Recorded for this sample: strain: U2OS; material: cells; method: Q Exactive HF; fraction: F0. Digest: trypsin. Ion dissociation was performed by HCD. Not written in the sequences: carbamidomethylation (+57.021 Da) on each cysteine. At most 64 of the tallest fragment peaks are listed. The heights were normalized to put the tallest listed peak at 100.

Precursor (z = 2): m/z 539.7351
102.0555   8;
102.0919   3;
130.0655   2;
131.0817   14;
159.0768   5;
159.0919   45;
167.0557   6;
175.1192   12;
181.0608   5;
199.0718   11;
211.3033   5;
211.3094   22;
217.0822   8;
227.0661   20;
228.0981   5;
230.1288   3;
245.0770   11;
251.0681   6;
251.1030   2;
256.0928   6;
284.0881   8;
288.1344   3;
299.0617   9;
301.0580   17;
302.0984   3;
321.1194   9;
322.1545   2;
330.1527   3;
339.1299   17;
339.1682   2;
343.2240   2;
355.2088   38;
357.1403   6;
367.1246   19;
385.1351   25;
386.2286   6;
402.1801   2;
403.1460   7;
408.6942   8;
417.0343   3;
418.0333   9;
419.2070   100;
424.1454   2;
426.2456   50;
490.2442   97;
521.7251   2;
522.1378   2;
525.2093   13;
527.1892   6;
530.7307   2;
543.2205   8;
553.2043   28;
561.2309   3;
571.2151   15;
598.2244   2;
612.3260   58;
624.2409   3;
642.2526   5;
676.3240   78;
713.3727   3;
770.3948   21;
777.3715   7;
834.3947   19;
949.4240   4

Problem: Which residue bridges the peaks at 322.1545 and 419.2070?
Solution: Spacing 97.0525 -> proline (P), residue mass 97.0528.

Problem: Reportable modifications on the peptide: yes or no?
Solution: Yes, this peptide carries oxidation on M8.

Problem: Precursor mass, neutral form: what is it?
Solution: Using (m/z − 1.00728) × 2, the mass is 1077.456 Da.

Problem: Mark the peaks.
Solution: 102.0555 [a(1)+]; 131.0817 [internal-GT-CO]; 159.0768 [internal-GT]; 159.0919 [immonium W]; 175.1192 [y(1)+]; 217.0822 [a(2)+]; 227.0661 [b(2)-H2O+]; 245.0770 [b(2)+]; 284.0881 [b(3)-H2O+]; 288.1344 [internal-TW]; 302.0984 [b(3)+]; 322.1545 [y(2)+]; 330.1527 [y(5)-NH3++]; 355.2088 [y(3)-CH4SO+]; 385.1351 [b(4)-H2O+]; 402.1801 [y(3)-NH3+]; 403.1460 [b(4)+]; 408.6942 [y(7)-H2O++]; 419.2070 [y(3)+]; 426.2456 [y(4)-CH4SO+]; 490.2442 [y(4)+]; 530.7307 [precursor-H2O++]; 571.2151 [b(5)-H2O+]; 612.3260 [y(5)-CH4SO+]; 642.2526 [b(6)-H2O+]; 676.3240 [y(5)+]; 713.3727 [y(6)-CH4SO+]; 770.3948 [y(7)-CH4SO+]; 777.3715 [y(6)+]; 834.3947 [y(7)+]; 949.4240 [y(8)+]

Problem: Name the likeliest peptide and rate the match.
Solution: {"EDGTWAPM[Oxidation]R": "99%"}

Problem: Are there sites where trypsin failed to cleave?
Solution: Zero.

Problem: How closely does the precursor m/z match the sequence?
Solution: theoretical_mz=539.7347; error=+0.7 ppm.